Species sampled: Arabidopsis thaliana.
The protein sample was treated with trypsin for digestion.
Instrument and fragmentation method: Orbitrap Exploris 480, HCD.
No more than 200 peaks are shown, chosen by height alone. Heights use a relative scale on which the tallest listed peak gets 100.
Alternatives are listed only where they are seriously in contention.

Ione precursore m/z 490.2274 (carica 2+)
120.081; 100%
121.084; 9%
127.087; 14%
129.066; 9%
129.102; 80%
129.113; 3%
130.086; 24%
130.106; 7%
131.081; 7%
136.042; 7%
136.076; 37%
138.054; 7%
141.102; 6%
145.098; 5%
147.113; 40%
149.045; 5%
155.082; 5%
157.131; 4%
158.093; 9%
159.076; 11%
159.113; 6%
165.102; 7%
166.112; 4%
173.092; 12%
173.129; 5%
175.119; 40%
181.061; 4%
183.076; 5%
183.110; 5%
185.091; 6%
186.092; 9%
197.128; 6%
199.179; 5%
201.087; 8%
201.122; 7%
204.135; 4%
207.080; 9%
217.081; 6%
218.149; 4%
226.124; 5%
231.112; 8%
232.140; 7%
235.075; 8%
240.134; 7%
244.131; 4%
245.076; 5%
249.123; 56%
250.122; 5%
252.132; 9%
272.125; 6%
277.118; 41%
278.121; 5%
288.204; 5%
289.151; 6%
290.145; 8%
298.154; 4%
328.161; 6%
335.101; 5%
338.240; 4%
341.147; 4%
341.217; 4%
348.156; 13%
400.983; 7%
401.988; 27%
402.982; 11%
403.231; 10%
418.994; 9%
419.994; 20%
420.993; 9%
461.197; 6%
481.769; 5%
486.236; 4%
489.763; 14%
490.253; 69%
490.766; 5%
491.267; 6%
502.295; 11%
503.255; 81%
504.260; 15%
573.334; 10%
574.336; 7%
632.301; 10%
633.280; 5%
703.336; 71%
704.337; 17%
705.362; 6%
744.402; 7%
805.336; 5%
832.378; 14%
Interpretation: FEAEPSSGR [near certain]
Modified residues: none; Molecular formula: C41H62N12O16; Mass error: -0.4 ppm; Matched intensity: 44%; Bond coverage: 6 of 8; Neutral mass: 978.440 Da; Order taken from the database: P5-S7
Marked peaks: 175.119 -> y(1)+ | 232.140 -> y(2)+ | 503.255 -> y(5)+ | 252.132 -> y(5)++ | 632.301 -> y(6)+ | 703.336 -> y(7)+ | 832.378 -> y(8)+ | 277.118 -> b(2)+ | 348.156 -> b(3)+ | 805.336 -> b(8)+ | 158.093 -> y(1)-NH3+ | 249.123 -> a(2)+ | 173.092 -> internal EA-CO | 183.076 -> internal EA-H2O | 185.091 -> internal PS | 201.087 -> internal EA | 272.125 -> internal PSS | 120.081 -> F immonium | 129.113 -> R immonium | 121.084 -> F immonium 13C | 278.121 -> b(2)+ 13C | 504.260 -> y(5)+ 13C | 704.337 -> y(7)+ 13C